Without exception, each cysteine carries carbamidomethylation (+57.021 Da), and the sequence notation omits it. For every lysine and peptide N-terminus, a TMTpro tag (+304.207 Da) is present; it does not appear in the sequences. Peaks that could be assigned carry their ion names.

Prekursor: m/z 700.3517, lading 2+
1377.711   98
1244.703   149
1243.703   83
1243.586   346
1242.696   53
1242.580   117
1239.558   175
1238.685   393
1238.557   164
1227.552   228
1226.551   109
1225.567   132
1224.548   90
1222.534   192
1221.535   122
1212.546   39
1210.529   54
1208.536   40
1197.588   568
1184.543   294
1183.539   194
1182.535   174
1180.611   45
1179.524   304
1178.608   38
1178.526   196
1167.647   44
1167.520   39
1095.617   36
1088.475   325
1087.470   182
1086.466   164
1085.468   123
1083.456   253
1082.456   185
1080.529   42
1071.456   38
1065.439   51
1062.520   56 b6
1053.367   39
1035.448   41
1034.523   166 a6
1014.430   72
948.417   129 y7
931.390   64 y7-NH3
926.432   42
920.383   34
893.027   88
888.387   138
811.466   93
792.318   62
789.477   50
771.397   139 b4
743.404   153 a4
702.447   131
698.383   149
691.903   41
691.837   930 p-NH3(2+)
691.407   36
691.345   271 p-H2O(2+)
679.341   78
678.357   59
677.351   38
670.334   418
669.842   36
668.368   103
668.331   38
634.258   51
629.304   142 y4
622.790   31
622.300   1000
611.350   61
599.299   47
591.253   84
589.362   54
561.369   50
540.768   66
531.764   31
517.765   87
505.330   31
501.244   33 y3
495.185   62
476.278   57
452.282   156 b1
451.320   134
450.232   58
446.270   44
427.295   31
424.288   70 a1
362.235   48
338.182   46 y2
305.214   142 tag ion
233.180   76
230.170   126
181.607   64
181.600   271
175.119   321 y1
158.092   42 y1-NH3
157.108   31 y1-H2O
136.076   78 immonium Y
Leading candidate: FPAEQYYR and a sodium ion in place of a proton (+21.982 Da), position not fixed by the fragments
Estimated probability: 70%
Precursor neutral mass: 1398.689 Da

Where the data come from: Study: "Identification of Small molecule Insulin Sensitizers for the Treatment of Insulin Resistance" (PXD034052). Organism(s): Mus musculus. Enzymatic digestion was performed using trypsin. Spectra were acquired by HCD fragmentation; the instrument was Orbitrap Eclipse.